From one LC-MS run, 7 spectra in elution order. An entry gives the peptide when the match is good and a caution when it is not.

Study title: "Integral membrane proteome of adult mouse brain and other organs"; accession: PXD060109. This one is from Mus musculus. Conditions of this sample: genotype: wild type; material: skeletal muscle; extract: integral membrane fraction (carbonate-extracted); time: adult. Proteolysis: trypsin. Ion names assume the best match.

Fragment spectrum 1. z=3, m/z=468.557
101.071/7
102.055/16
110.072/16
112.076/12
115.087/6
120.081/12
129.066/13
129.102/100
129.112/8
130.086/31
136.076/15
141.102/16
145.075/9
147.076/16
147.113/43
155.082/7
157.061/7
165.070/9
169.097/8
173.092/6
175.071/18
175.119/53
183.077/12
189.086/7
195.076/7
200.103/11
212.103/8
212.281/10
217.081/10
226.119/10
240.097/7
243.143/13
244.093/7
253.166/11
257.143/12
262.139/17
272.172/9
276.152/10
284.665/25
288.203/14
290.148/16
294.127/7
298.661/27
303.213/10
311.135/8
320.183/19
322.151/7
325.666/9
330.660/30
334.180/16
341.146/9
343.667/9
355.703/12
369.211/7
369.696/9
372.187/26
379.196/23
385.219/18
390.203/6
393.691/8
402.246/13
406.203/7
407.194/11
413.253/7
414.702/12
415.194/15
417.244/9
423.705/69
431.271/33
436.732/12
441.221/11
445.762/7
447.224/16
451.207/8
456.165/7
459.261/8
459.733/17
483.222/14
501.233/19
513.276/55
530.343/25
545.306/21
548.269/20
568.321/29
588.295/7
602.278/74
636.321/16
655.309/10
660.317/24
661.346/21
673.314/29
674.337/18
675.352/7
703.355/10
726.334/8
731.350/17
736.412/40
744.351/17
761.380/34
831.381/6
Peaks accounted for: nothing assigned
Likeliest peptide: no confident match

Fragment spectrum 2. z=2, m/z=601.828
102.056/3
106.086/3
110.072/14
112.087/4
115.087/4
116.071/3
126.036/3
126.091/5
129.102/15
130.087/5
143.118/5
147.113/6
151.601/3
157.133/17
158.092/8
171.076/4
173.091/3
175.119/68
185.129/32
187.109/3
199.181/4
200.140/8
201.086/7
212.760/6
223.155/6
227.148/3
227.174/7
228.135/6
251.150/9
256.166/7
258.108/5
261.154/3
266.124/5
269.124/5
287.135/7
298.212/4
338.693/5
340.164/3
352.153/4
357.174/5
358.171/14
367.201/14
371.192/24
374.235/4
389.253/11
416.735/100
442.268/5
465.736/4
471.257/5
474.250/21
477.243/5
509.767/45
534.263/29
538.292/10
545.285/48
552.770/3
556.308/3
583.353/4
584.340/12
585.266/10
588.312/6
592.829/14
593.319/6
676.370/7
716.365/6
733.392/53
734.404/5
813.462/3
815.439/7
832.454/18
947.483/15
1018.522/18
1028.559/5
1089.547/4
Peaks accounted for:
* 112.09 = imm. R-NH3
* 157.13 = a2
* 158.09 = y1-NH3
* 175.12 = y1
* 185.13 = b2
* 200.14 = internal-GK[+14.0157]
* 256.17 = b3
* 258.11 = internal-AAD
* 338.69 = y6^2
* 357.17 = internal-AADV
* 367.20 = y7^2
* 371.19 = b4
* 416.74 = y8^2
* 465.74 = y9-NH3^2
* 474.25 = y9^2
* 477.24 = y4
* 509.77 = y10^2
* 534.26 = y5
* 545.29 = y11^2
* 592.83 = p-H2O^2
* 593.32 = p-NH3^2
* 676.37 = y6
* 716.37 = y7-NH3
* 733.39 = y7
* 815.44 = y8-NH3
* 832.45 = y8
* 947.48 = y9
* 1018.52 = y10
* 1089.55 = y11
Likeliest peptide: LAADVGK[+14.0157]GSSQR - high
Calculated mass: 1201.6415 Da
Explained intensity: 70%

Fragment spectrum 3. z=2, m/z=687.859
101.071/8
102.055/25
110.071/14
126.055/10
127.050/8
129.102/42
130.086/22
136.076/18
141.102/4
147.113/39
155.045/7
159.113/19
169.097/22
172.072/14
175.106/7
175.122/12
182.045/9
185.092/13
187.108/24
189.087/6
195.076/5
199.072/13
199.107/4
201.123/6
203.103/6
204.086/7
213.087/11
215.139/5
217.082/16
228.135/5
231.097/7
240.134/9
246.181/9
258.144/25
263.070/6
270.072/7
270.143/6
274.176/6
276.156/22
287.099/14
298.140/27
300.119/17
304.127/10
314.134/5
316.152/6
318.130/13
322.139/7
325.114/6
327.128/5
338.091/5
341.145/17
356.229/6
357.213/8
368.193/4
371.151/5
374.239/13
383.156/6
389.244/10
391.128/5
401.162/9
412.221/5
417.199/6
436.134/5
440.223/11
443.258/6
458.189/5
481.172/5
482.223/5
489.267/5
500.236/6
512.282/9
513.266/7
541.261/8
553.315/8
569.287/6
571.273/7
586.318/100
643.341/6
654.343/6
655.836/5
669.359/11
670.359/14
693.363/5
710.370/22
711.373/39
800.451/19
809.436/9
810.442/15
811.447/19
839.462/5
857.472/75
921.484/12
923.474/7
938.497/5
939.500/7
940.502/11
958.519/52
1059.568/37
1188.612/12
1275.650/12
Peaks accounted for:
* 101.07 = imm. Q
* 102.06 = imm. E
* 129.10 = y1-H2O
* 130.09 = y1-NH3
* 147.11 = y1
* 159.11 = a2
* 169.10 = b2-H2O
* 175.11 = internal-TT-CO
* 185.09 = internal-PD-CO
* 187.11 = b2
* 189.09 = internal-SE-CO
* 199.07 = internal-SE-H2O
* 199.11 = internal-TP
* 203.10 = internal-TT
* 213.09 = internal-PD
* 215.14 = internal-LT
* 217.08 = internal-SE
* 228.14 = internal-QV
* 231.10 = internal-ET
* 246.18 = y2
* 298.14 = b3-H2O
* 300.12 = internal-SET-H2O
* 314.13 = internal-TPD
* 316.15 = b3
* 318.13 = internal-SET
* 341.15 = internal-PDQ
* 356.23 = y3-H2O
* 357.21 = y3-NH3
* 374.24 = y3
* 417.20 = b4
* 489.27 = y4
* 500.24 = b5-H2O
* 569.29 = y5-NH3
* 586.32 = y5
* 669.36 = y6-H2O
* 800.45 = y7
* 839.46 = y8-H2O
* 857.47 = y8
* 940.50 = y9-H2O
* 958.52 = y9
* 1059.57 = y10
* 1188.61 = y11
* 1275.65 = y12
Likeliest peptide: VSETTGLTPDQVK - very high
Calculated mass: 1373.7038 Da
Explained intensity: 59%
Specificity: one end was not made by the enzyme

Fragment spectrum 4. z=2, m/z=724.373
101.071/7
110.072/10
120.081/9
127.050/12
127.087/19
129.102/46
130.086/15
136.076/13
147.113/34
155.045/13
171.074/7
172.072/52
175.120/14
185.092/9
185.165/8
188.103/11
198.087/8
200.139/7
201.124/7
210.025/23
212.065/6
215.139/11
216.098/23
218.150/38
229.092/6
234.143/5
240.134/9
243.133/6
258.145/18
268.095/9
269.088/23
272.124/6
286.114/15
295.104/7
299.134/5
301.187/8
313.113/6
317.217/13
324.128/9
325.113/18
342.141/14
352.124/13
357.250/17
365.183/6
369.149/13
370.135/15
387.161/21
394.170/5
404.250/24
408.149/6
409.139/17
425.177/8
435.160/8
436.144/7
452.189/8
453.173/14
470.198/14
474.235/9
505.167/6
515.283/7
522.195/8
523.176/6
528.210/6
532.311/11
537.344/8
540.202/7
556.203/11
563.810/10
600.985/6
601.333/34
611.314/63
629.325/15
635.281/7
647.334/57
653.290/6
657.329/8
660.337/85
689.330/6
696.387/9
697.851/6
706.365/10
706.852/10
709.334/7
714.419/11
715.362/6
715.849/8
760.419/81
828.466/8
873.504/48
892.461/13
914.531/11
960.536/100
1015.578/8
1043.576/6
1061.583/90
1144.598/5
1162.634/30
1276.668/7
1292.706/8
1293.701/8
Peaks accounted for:
* 101.07 = imm. Q
* 129.10 = y1-H2O
* 130.09 = y1-NH3
* 147.11 = y1
* 155.05 = b2-NH3
* 172.07 = b2
* 188.10 = internal-NT-CO
* 198.09 = internal-NT-H2O
* 200.14 = y2-H2O
* 201.12 = y2-NH3
* 216.10 = internal-NT
* 218.15 = y2
* 229.09 = internal-NN
* 240.13 = internal-SVA-H2O
* 258.15 = internal-SVA
* 269.09 = b3-NH3
* 286.11 = b3
* 317.22 = y3
* 369.15 = b4-H2O
* 370.14 = b4-NH3
* 387.16 = b4
* 404.25 = y4
* 470.20 = b5-H2O
* 515.28 = y5-NH3
* 532.31 = y5
* 629.33 = y6-H2O
* 647.33 = y6
* 715.36 = p-H2O^2
* 760.42 = y7
* 873.50 = y8
* 960.54 = y9
* 1043.58 = y10-H2O
* 1061.58 = y10
* 1162.63 = y11
* 1276.67 = y12
Likeliest peptide: GNNTTSLLS[+27.9949]QSVAK - high
Calculated mass: 1446.7314 Da
Explained intensity: 54%

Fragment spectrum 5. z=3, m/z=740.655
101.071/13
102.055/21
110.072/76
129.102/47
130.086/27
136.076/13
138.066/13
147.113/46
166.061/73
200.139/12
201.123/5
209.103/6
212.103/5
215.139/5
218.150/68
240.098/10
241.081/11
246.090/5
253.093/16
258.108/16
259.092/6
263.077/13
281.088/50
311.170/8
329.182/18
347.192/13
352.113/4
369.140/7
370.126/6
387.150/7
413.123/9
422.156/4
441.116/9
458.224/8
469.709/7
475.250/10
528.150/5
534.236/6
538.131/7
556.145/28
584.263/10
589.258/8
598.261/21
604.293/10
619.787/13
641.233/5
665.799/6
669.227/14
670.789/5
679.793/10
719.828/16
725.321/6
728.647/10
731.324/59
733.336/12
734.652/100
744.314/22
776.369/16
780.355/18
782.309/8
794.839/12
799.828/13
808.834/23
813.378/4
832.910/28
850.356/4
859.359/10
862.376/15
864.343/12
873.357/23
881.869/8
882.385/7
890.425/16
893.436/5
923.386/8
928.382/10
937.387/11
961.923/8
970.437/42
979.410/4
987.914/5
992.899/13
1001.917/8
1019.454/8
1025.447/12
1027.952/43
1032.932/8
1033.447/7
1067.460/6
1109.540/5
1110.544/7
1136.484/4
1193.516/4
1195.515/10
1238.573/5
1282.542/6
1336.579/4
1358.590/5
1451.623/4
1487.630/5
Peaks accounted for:
* 101.07 = imm. Q
* 102.06 = imm. E
* 110.07 = imm. H
* 129.10 = y1-H2O
* 130.09 = y1-NH3
* 136.08 = imm. Y
* 138.07 = a1
* 147.11 = y1
* 166.06 = b1
* 200.14 = y2-H2O
* 201.12 = y2-NH3
* 218.15 = y2
* 240.10 = internal-EQ-H2O
* 241.08 = internal-EE-H2O
* 253.09 = a2
* 258.11 = internal-EQ
* 259.09 = internal-EE
* 263.08 = b2-H2O
* 281.09 = b2
* 329.18 = y3-H2O
* 347.19 = y3
* 369.14 = internal-EEQ-H2O
* 387.15 = internal-EEQ
* 413.12 = a3
* 422.16 = internal-YEE
* 441.12 = b3
* 458.22 = y4-NH3
* 469.71 = b7^2
* 475.25 = y4
* 528.15 = a4
* 534.24 = b8^2
* 538.13 = b4-H2O
* 556.15 = b4
* 589.26 = b9-H2O^2
* 598.26 = b9^2
* 604.29 = y5
* 641.23 = a5
* 669.23 = b5
* 670.79 = b10-H2O^2
* 679.79 = b10^2
* 719.83 = y11^2
* 733.34 = y6
* 734.65 = p-H2O^3
* 744.31 = b11^2
* 776.37 = y12^2
* 782.31 = b6
* 799.83 = b12-H2O^2
* 808.83 = b12^2
* 832.91 = y13^2
* 862.38 = y7
* 864.34 = b13-H2O^2
* 873.36 = b13^2
* 890.43 = y14^2
* 928.38 = b14-H2O^2
* 937.39 = b14^2
* 961.92 = y15-NH3^2
* 970.44 = y15^2
* 992.90 = b15-H2O^2
* 1001.92 = b15^2
* 1025.45 = y8
* 1027.95 = y16^2
* 1067.46 = b8
* 1136.48 = y9-NH3
* 1195.52 = b9
* 1282.54 = y10
* 1358.59 = b10
* 1487.63 = b11
Likeliest peptide: [+27.9949]-HDC[+57.0215]DLLREQYEEEQEAK - high
Calculated mass: 2218.9437 Da
Explained intensity: 81%

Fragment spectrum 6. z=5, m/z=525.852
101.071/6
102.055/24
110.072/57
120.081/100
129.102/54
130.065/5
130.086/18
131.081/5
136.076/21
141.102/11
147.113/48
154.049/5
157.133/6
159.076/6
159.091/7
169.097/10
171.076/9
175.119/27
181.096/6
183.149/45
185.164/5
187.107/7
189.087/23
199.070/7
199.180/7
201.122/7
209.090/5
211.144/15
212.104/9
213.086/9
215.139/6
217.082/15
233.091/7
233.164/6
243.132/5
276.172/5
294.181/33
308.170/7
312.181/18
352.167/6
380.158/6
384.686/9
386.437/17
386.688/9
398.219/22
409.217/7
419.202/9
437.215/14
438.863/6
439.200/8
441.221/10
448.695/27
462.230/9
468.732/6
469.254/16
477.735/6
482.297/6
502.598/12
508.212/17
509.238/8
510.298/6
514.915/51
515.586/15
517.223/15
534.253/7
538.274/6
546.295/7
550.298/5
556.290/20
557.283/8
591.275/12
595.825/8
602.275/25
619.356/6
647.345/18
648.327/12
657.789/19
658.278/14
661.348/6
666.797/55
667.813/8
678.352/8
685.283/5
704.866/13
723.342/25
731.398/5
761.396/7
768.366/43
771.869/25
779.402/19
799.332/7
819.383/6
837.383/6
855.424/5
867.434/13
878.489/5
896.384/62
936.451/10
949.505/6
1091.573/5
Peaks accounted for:
* 102.06 = imm. E
* 110.07 = imm. H
* 120.08 = imm. F
* 131.08 = internal-AS-CO
* 159.08 = internal-AS
* 169.10 = internal-VS-H2O
* 175.12 = y1
* 183.15 = internal-PI-CO
* 187.11 = internal-VS
* 189.09 = internal-SE-CO
* 199.07 = internal-SE-H2O
* 211.14 = internal-PI
* 212.10 = internal-PN
* 213.09 = internal-PD
* 215.14 = internal-IE-CO
* 217.08 = internal-SE
* 233.16 = a2
* 243.13 = internal-IE
* 308.17 = internal-GLH
* 312.18 = y2
* 384.69 = b7^2
* 398.22 = b3
* 409.22 = internal-LHAS
* 437.22 = internal-EGLH
* 441.22 = y3
* 448.70 = y7^2
* 468.73 = b9-H2O^2
* 469.25 = b4
* 477.74 = b9^2
* 508.21 = y8-H2O^2
* 514.92 = y13^3
* 517.22 = y8^2
* 538.27 = b5-H2O
* 556.29 = b5
* 602.28 = y10^2
* 657.79 = y11-H2O^2
* 658.28 = y11-NH3^2
* 666.80 = y11^2
* 685.28 = y5
* 723.34 = y12^2
* 768.37 = b7
* 771.87 = y13^2
* 799.33 = y6
* 867.43 = b8
* 896.38 = y7
* 936.45 = b9-H2O
Likeliest peptide: FLHASPDVSEPIEGLHPNEDEHR - very high
Calculated mass: 2624.2255 Da
Explained intensity: 62%
Specificity: one end was not made by the enzyme

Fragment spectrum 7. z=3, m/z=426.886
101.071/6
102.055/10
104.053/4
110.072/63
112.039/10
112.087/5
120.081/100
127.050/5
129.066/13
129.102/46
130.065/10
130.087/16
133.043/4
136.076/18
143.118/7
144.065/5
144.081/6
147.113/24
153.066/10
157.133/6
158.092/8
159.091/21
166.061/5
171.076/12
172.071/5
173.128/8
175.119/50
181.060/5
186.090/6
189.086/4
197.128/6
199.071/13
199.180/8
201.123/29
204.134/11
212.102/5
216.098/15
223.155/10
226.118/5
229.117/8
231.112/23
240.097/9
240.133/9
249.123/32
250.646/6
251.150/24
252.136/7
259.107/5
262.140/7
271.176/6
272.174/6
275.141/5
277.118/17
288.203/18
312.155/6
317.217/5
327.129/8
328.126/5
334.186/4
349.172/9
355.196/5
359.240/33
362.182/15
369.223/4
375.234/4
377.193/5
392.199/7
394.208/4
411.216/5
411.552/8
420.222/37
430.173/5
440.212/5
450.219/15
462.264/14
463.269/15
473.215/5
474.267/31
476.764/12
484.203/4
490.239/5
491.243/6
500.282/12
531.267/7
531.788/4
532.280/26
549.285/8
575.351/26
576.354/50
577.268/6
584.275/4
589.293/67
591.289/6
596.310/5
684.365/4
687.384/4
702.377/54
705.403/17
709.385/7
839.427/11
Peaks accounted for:
* 101.07 = imm. Q
* 110.07 = imm. H
* 112.09 = imm. R-NH3
* 158.09 = y1-NH3
* 171.08 = a2
* 175.12 = y1
* 181.06 = b2-H2O
* 199.07 = b2
* 271.18 = y2-NH3
* 288.20 = y2
* 327.13 = b3
* 359.24 = y3
* 411.22 = y7-H2O^2
* 420.22 = y7^2
* 440.21 = b4
* 474.27 = y4
* 476.76 = y8^2
* 531.79 = y9-H2O^2
* 532.28 = y9-NH3^2
* 577.27 = b5
* 589.29 = y5
* 684.37 = y6-H2O
* 702.38 = y6
Likeliest peptide: D[-18.0106]TQLHLDDALR - moderate; DT[-18.0106]QLHLDDALR - very low
Localization is not certain.